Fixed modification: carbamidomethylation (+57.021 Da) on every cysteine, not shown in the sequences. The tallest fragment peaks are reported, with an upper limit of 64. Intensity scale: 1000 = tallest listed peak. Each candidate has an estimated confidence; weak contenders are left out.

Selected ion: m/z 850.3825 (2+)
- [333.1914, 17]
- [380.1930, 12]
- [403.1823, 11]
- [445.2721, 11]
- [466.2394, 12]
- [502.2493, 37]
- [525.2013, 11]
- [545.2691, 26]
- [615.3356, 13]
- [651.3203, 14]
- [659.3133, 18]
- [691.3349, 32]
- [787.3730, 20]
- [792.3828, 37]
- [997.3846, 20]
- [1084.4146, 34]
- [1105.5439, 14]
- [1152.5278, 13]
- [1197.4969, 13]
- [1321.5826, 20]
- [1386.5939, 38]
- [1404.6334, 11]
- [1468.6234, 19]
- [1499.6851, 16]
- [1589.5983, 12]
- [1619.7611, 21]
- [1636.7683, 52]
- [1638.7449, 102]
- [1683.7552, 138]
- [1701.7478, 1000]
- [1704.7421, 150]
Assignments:
691.3349,y7
792.3828,y8
1152.5278,y11
1386.5939,y13
1499.6851,y14
Interpretation: EAISM[+15.9949]SCITN[+0.9840]GSGISR, 0.80 / something else, 0.20
Further peaks fit a co-eluting peptide: SSEVVLSGDDEDYQR, charge 2, m/z 849.88; its peaks: b4 403.1823, y3 466.2394, b5 502.2493, b6 615.3356, y8 997.3846, y9 1084.4146, y10 1197.4969

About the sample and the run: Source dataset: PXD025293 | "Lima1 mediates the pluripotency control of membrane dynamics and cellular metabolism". Sample origin: Mus musculus. Experimental condition: treatment: proximity-dependent biotinylation of Lima1 interactors; extract: anti-biotin antibody enrichment of biotinylated peptides. The sample was digested using trypsin. Recorded on timsTOF Pro. Fragment peaks have been charge-reduced to 1+ wherever their charge could be determined.